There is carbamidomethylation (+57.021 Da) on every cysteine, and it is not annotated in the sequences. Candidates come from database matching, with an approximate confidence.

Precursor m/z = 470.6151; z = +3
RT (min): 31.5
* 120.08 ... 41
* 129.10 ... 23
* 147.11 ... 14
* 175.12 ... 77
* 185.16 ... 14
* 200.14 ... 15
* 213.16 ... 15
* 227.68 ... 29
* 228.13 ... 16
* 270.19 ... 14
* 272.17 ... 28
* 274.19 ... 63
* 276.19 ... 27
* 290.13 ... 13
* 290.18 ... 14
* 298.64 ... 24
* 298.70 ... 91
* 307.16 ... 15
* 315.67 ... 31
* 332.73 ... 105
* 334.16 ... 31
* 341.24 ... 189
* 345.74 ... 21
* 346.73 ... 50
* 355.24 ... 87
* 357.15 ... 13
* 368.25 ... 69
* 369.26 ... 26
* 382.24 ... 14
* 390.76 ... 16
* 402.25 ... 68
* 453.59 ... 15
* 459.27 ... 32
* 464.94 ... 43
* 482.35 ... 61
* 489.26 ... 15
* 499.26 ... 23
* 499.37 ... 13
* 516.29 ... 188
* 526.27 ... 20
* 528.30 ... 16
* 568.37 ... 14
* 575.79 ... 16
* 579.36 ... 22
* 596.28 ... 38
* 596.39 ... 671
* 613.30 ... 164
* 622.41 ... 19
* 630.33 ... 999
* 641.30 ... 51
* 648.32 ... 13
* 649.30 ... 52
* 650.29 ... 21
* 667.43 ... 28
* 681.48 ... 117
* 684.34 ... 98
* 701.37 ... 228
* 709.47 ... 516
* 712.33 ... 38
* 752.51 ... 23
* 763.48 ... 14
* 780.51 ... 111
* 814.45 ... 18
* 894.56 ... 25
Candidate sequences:
1. LRVLNLANNQVR (confident, 99%)
Modifications: none | Formula: C60H108N22O17 | Theoretical neutral mass: 1408.8263 Da | Explained intensity: 80% | Bonds covered: 10 of 11 | Neutral mass: 1408.823 Da | Residues whose order the peaks leave open: L1-R2
Matched peaks:
630.33,y5
596.39,b5
709.47,b6
701.37,y6
516.29,y4
613.30,y5-NH3
681.48,a6
780.51,b7
684.34,y6-NH3
298.70,b5++
355.24,b6++
175.12,y1
402.25,y3
274.19,y2
482.35,b4
346.73,b6-NH3++
464.94,precursor-NH3+++
315.67,y5++
369.26,b3
894.56,b8
499.26,y4-NH3
752.51,a7
579.36,b5-NH3
814.45,y7
390.76,b7++
228.13,internal-LN
307.16,y5-NH3++
200.14,internal-LN-CO
213.16,internal-VL
382.24,b7-NH3++
270.19,b2
290.18,b5-NH3++
763.48,b7-NH3
185.16,internal-VL-CO
357.15,internal-NNQ

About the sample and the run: Conditions of this sample: run type: standard. Fragmented using HCD. The peptides are synthetic standards.